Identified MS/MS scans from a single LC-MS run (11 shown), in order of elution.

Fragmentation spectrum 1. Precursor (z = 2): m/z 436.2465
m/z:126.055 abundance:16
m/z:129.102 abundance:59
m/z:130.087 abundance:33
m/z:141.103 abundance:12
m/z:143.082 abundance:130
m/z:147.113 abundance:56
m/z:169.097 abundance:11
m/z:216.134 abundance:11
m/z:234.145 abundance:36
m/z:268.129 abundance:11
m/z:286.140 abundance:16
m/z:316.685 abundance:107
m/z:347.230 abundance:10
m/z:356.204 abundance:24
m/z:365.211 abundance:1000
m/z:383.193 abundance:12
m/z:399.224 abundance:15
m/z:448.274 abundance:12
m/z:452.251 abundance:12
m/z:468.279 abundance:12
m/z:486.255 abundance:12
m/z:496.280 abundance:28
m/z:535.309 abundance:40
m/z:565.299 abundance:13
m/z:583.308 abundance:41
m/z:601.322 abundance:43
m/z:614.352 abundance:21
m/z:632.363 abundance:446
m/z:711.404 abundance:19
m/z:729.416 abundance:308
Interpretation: AAPPSTLSK (firm)
Chemical formula: C38H66N10O13
Precursor error: -3.0 ppm
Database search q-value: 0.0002
Ion assignments: 129.102: y1-H2O, 130.087: y1-NH3, 141.103: AP-CO internal, 143.082: b2, 147.113: y1, 169.097: AP internal, 216.134: y2-H2O, 234.145: y2, 268.129: PST-H2O internal, 286.140: PST internal, 316.685: y6++, 347.230: y3, 356.204: y7-H2O++, 365.211: y7++, 383.193: PPST internal, 399.224: PSTL internal, 448.274: y4, 486.255: PSTLS internal, 496.280: PPSTL internal, 535.309: y5, 583.308: PPSTLS internal, 614.352: y6-H2O, 632.363: y6, 711.404: y7-H2O, 729.416: y7

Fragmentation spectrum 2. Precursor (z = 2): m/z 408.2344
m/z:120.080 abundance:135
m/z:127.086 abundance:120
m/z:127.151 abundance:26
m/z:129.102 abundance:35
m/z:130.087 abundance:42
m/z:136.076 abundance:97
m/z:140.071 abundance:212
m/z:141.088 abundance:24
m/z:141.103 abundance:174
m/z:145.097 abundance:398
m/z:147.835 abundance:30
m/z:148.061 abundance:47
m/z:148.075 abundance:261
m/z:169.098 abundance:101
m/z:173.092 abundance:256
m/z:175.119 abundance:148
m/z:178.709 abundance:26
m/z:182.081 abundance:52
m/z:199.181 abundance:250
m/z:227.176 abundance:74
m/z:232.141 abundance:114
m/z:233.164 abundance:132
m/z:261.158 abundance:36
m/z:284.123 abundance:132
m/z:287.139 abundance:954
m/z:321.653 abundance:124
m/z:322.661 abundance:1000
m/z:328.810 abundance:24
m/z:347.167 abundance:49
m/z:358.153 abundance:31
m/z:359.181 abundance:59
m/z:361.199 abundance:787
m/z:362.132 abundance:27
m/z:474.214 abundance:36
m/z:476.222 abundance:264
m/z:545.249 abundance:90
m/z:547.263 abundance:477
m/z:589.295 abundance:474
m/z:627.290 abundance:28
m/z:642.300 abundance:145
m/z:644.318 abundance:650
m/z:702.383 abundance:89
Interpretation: IIIEDGR (good)
Chemical formula: C35H62N10O12
Precursor error: -0.8 ppm
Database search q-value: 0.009
Ion assignments: 175.119: y1, 199.181: a2, 227.176: b2, 232.141: y2, 347.167: y3, 589.295: y5, 702.383: y6

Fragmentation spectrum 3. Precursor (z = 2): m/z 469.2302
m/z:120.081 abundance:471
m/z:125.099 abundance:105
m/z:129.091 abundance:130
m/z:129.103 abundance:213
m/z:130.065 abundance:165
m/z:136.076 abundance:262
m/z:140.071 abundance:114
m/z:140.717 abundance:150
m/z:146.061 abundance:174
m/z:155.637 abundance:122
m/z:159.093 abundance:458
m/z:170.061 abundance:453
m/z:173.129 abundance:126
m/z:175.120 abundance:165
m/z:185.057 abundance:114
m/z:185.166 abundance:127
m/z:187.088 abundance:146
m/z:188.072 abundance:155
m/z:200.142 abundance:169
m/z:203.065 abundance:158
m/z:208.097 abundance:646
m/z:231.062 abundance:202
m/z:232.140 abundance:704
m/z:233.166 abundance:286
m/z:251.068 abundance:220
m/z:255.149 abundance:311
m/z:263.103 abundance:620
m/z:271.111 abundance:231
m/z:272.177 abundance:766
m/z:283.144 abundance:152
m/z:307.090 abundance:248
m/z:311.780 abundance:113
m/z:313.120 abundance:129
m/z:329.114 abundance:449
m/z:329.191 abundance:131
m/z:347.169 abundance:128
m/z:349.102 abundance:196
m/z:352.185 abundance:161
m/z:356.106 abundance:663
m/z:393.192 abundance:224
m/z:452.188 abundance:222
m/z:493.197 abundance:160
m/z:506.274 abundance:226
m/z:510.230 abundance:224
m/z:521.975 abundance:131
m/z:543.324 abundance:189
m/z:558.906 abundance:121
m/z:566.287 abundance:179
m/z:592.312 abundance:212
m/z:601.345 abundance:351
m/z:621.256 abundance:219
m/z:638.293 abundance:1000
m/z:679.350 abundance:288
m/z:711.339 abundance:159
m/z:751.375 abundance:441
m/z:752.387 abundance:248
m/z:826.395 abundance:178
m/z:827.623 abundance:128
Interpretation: WLGFSDGR (firm)
Chemical formula: C43H60N12O12
Precursor error: +0.5 ppm
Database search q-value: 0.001
Ion assignments: 120.081: immonium F, 159.093: immonium W, 175.120: y1, 232.140: y2, 272.177: a2, 347.169: y3, 638.293: y6, 751.375: y7

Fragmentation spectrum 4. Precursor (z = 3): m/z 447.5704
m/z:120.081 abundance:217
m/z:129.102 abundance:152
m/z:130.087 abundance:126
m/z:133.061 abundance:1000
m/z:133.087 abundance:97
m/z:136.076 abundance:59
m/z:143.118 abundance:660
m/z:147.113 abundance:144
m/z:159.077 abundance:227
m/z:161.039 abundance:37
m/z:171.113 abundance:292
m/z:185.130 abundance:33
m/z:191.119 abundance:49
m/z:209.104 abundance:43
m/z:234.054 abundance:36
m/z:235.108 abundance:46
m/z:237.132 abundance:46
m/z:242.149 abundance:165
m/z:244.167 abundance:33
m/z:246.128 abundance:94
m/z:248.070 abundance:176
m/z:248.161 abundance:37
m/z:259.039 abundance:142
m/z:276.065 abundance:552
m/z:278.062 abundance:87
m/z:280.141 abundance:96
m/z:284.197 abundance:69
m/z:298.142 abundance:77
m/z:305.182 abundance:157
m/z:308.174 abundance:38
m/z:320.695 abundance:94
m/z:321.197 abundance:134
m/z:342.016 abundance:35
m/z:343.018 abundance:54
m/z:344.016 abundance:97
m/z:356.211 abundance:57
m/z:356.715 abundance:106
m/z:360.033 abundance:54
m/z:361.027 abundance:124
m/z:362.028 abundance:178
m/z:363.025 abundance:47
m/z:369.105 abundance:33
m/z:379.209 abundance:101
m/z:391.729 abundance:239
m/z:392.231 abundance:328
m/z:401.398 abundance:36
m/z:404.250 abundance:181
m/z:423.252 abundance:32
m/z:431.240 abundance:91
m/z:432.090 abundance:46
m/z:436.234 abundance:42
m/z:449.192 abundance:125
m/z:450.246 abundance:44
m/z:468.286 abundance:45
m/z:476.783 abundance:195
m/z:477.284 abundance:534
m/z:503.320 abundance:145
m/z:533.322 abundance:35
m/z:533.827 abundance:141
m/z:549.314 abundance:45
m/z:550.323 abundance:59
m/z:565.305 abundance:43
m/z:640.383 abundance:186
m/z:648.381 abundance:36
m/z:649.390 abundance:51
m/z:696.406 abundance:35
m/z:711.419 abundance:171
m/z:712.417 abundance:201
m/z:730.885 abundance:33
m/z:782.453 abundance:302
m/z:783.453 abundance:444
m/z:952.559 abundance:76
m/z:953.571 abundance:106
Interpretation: DC[Carbamidomethyl]IGIAAHVVGTK (firm)
Chemical formula: C57H97N17O18S
Precursor error: -1.8 ppm
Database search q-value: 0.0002
Ion assignments: 129.102: y1-H2O, 130.087: y1-NH3, 147.113: y1, 242.149: GIA internal, 248.070: a2, 248.161: y2, 276.065: b2, 280.141: AAH internal, 284.197: IGI internal, 305.182: y3, 308.174: AHV internal, 320.695: y6++, 356.211: y7++, 379.209: AAHV internal, 391.729: y8++, 404.250: y4, 476.783: y10++, 503.320: y5, 533.322: y11++, 640.383: y6, 711.419: y7, 782.453: y8, 952.559: y10

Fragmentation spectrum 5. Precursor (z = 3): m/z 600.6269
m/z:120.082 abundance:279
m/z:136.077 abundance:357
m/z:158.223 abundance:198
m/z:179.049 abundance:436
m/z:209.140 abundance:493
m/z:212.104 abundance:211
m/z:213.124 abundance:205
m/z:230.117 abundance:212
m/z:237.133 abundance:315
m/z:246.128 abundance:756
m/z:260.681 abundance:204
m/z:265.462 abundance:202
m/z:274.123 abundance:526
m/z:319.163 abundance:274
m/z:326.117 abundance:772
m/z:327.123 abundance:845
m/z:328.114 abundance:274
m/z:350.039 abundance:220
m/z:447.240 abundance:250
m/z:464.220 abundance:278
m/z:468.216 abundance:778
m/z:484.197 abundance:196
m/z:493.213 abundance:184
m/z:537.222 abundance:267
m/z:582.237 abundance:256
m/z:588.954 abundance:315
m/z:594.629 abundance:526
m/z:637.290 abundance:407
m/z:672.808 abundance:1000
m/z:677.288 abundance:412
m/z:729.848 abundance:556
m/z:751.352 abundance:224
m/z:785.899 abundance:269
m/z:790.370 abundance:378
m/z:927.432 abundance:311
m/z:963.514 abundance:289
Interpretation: QTILAMNTHLDDQGSR (good)
Chemical formula: C73H122N24O27S
Precursor error: -2.4 ppm
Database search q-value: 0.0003
Ion assignments: 212.104: b2-H2O, 230.117: b2, 447.240: y4, 464.220: y8++, 594.629: precursor-H2O+++, 637.290: y11++, 672.808: y12++, 677.288: y6, 785.899: y14++, 790.370: y7, 927.432: y8

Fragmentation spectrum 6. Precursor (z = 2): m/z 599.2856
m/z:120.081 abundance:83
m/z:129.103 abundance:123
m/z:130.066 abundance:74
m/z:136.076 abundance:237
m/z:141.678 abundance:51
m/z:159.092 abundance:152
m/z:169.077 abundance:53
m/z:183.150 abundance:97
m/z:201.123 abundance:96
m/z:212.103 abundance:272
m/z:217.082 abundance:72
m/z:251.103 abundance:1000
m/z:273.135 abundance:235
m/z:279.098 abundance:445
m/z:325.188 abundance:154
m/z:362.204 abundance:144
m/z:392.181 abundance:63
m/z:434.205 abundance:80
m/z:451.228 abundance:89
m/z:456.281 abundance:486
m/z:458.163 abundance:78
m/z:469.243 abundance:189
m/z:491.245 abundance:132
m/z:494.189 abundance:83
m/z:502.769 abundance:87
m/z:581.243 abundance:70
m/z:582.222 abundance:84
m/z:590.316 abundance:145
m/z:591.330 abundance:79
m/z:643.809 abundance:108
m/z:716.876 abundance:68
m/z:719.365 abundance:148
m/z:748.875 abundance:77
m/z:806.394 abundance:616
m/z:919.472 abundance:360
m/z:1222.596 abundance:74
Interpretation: DYLSEVENTK (firm)
Chemical formula: C51H80N12O21
Precursor error: +0.5 ppm
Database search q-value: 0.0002
Ion assignments: 129.103: y1-H2O, 136.076: immonium Y, 201.123: LS internal, 217.082: SE internal, 251.103: a2, 279.098: b2, 362.204: y3, 392.181: b3, 451.228: y8-H2O++, 491.245: y4, 590.316: y5, 719.365: y6, 806.394: y7, 919.472: y8

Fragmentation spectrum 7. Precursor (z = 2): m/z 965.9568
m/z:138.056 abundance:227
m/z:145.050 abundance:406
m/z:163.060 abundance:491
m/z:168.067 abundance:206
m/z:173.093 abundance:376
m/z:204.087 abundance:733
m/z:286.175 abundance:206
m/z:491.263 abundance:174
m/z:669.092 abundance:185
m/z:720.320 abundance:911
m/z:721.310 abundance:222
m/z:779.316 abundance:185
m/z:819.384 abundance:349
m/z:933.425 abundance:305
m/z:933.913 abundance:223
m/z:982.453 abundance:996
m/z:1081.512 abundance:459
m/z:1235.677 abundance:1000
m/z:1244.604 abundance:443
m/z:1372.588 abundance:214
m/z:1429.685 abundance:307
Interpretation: TALTDGQYVYVGGDATDGK (good)
Chemical formula: C83H127N21O32
Precursor error: +1.8 ppm
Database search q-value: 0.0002
Ion assignments: 173.093: b2, 286.175: b3, 720.320: y8, 819.384: y9, 982.453: y10, 1081.512: y11, 1244.604: y12, 1429.685: y14

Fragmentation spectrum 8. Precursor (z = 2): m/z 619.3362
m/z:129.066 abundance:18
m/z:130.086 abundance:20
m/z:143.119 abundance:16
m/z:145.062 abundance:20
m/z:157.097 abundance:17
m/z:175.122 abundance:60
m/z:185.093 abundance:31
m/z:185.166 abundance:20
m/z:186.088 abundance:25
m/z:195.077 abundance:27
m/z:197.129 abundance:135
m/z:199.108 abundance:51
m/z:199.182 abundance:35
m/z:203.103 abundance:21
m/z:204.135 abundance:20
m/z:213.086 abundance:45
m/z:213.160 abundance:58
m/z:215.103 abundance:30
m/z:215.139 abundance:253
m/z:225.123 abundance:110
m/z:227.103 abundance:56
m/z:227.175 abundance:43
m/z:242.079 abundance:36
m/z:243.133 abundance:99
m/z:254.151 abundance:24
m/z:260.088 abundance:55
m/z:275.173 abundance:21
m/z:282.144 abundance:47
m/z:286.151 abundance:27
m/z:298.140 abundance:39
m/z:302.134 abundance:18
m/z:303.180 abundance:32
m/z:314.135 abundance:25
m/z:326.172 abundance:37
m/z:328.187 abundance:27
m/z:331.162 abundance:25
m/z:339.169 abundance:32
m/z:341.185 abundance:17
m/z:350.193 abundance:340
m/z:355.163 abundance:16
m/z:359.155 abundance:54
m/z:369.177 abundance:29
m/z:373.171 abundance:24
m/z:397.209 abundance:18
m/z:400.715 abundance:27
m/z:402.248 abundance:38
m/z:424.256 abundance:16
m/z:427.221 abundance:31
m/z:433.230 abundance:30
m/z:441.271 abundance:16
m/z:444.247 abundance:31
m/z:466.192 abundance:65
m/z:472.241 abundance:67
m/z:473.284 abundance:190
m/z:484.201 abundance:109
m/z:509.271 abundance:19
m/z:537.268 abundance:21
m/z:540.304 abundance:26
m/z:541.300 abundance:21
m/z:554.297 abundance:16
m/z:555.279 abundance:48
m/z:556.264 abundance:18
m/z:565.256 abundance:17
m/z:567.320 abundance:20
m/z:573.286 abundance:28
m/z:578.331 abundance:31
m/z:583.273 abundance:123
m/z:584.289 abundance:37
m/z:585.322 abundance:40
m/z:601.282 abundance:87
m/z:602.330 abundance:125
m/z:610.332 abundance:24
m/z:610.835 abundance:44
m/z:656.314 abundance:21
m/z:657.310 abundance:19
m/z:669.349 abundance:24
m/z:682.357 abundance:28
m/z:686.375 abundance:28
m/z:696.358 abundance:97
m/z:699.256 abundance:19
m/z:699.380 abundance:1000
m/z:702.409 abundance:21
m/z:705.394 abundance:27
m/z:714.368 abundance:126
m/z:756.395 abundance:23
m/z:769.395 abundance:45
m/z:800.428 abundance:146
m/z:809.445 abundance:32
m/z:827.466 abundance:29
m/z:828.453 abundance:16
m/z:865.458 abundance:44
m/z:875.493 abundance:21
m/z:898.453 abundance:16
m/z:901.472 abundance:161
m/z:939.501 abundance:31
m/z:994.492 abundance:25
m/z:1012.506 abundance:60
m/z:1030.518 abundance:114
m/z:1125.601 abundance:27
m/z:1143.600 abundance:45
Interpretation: QGLGILM[Oxidation]YAAGK (good)
Chemical formula: C55H92N14O16S
Precursor error: +3.4 ppm
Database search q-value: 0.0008
Ion assignments: 130.086: y1-NH3, 186.088: b2, 204.135: y2, 275.173: y3, 282.144: b3-NH3, 339.169: b4-NH3, 433.230: y8-NH3++, 509.271: y5, 610.332: precursor-H2O++, 656.314: y6, 705.394: y7-CH4SO, 769.395: y7, 865.458: y8-NH3, 939.501: y9
Another precursor seems to contribute: ELGSDVLLETTPEAVQR [z=3] - 243.133: b2, 303.180: y2, 402.248: y3, 473.284: y4, 601.282: b6, 602.330: y5, 699.380: y6, 714.368: b7, 800.428: y7, 901.472: y8, 1030.518: y9, 1143.600: y10

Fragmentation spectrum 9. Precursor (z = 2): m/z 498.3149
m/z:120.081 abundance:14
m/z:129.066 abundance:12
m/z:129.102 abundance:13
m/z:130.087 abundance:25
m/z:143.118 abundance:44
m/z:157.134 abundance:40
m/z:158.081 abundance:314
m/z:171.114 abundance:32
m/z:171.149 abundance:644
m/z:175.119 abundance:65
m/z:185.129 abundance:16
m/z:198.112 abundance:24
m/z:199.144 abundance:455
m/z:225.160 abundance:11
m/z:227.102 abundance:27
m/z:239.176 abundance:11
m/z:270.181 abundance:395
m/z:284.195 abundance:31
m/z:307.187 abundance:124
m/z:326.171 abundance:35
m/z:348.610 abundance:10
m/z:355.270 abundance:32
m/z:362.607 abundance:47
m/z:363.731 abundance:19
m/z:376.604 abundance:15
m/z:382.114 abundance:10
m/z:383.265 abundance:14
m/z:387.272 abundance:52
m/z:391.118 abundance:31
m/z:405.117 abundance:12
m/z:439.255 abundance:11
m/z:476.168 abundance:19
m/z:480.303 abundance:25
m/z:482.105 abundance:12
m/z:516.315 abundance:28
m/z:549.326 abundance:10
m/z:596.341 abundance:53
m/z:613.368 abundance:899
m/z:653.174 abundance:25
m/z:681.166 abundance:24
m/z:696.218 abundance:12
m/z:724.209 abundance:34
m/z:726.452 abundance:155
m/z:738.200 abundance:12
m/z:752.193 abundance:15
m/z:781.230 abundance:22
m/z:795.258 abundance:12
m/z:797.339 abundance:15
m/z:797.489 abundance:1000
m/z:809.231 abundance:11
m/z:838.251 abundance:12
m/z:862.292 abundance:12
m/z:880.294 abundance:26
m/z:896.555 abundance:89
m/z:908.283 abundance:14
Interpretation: VVALPEVLR (firm)
Chemical formula: C46H82N12O12
Precursor error: -2.3 ppm
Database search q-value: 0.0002
Ion assignments: 143.118: VA-CO internal, 157.134: AL-CO internal, 171.114: VA internal, 171.149: a2, 175.119: y1, 185.129: AL internal, 199.144: b2, 227.102: PE internal, 270.181: b3, 284.195: VAL internal, 307.187: y5++, 326.171: PEV internal, 355.270: a4, 363.731: y6++, 383.265: b4, 387.272: y3, 439.255: LPEV internal, 516.315: y4, 596.341: y5-NH3, 613.368: y5, 726.452: y6, 797.489: y7, 896.555: y8

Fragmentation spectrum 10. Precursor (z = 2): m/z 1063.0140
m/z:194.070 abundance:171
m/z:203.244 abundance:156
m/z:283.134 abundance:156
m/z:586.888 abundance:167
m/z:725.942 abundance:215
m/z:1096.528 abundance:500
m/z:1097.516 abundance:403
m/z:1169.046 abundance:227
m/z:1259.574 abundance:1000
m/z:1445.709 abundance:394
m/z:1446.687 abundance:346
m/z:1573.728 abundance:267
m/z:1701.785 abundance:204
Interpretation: YLFGAQSVYGTNYNC[Carbamidomethyl]VIR (good)
Chemical formula: C96H141N25O28S
Precursor error: +1.7 ppm
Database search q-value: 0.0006
Ion assignments: 1259.574: y10, 1573.728: y13, 1701.785: y15

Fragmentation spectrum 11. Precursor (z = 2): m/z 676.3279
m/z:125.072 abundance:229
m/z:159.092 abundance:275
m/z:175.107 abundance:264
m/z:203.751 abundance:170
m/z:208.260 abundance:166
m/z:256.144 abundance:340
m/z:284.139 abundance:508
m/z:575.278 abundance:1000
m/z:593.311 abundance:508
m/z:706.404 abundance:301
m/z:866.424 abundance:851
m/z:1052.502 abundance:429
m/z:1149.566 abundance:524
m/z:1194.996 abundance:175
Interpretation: TTPWC[Carbamidomethyl]IFGVDR (good)
Chemical formula: C61H90N16O17S
Precursor error: +1.6 ppm
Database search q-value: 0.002
Ion assignments: 159.092: immonium W, 175.107: a2, 256.144: PW-CO internal, 284.139: PW internal, 575.278: y9++, 593.311: y5, 706.404: y6, 866.424: y7, 1052.502: y8, 1149.566: y9

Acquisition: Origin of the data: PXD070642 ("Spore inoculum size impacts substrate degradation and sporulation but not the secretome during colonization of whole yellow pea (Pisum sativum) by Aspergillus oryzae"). The study covers Lathyrus oleraceus and Aspergillus oryzae RIB40. The study asks how spore inoculum size affects solid-state fermentation of whole yellow pea by Aspergillus oryzae, grown for 7 days. Aqueous extracts of colonized peas from different inoculum sizes were compared by secretome proteomics, alongside enzyme assays, colonization, biomass loss and sporulation. Aqueous extracts of colonized peas; SDC lysis, TCEP/CAA reduction-alkylation, Lys-C/trypsin digestion, C18 cleanup; nanoLC C18 85 min gradient, Orbitrap Exploris 480 DDA HCD, technical triplicates. Sample conditions: material: aqueous extract of colonized pea; time: 7 days; medium: whole yellow pea (solid-state fermentation). Proteins were subjected to digestion with trypsin. The instrument used was Orbitrap Exploris 480.